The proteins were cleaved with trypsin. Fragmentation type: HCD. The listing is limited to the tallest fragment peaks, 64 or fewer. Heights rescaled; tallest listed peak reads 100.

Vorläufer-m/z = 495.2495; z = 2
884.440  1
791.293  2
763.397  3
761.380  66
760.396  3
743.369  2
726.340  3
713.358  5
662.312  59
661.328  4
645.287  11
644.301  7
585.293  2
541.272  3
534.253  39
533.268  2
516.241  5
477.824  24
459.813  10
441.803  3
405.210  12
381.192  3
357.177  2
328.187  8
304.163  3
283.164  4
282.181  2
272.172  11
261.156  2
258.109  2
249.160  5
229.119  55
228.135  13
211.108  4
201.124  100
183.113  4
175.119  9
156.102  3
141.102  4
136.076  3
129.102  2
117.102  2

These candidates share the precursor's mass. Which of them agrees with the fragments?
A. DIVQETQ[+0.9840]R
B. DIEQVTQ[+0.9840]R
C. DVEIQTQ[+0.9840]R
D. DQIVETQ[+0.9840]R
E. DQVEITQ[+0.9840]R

A = DIVQETQ[+0.9840]R. Tally of matched b and y ions: 10 for A, 7 for B, 5 for C, 6 for D and 4 for E.

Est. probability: 0.99
Peak assignments:
mz,ion
201.124,a2+
761.380,y6+
662.312,y5+
229.119,b2+
534.253,y4+
228.135,internal-VQ
405.210,y3+
645.287,y5-NH3+
175.119,y1+
328.187,b3+
644.301,y5-H2O+
516.241,y4-H2O+
211.108,b2-H2O+
381.192,y6++
304.163,y2+
357.177,internal-VQE
743.369,y6-H2O+
258.109,internal-QE
585.293,b5+